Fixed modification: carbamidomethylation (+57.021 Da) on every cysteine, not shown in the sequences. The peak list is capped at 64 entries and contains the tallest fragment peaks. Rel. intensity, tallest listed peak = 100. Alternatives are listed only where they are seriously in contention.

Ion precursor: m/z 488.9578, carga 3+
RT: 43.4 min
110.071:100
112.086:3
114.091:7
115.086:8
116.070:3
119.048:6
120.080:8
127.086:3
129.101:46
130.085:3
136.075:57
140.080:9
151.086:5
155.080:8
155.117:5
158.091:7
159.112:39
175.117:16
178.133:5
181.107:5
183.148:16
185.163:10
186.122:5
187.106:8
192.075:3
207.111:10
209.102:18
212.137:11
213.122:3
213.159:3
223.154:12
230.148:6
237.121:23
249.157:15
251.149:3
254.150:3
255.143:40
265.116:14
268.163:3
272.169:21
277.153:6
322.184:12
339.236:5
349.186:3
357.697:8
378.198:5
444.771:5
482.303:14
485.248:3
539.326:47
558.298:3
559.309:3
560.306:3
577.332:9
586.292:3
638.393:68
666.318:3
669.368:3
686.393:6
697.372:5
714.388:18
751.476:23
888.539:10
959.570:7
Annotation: 175.117 y1 | 272.169 y2 | 482.303 y4 | 539.326 y5 | 638.393 y6 | 751.476 y7 | 888.539 y8 | 444.771 y8^2 | 959.570 y9 | 230.148 b2 | 577.332 b5 | 714.388 b6 | 357.697 b6^2 | 158.091 y1-NH3 | 255.143 y2-NH3 | 212.137 b2-H2O | 213.122 b2-NH3 | 560.306 b5-NH3 | 349.186 b6-NH3^2 | 686.393 a6 | 127.086 int(GP-CO) | 155.080 int(GP) | 181.107 int(AH-CO) | 185.163 int(IV-CO) | 209.102 int(AH) | 213.159 int(IV) | 223.154 int(HI-CO) | 237.121 int(TY-CO) | 249.157 int(YL-CO) | 251.149 int(HI) | 254.150 int(VGP) | 265.116 int(TY) | 268.163 int(GPI) | 277.153 int(YL) | 322.184 int(LAH) | 378.198 int(TYL) | 485.248 int(YLAH) | 110.071 immonium H | 112.086 immonium R-NH3 | 136.075 immonium Y
ID: KTYLAHIVGPIPR
Probability: 0.99
Monoisotopic mass: 1463.8613 Da; Mass error: -6.6 ppm; Share of listed intensity explained: 75%; Bond coverage: 9 of 12

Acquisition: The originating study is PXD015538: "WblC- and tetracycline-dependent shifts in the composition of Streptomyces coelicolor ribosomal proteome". Species sampled: Streptomyces coelicolor A3(2). Experimental condition: strain: A3(2); material: 70S ribosome fraction; genotype: wild type; treatment: untreated. Proteins were subjected to digestion with trypsin. Fragmentation was carried out by HCD, with Q Exactive as the instrument.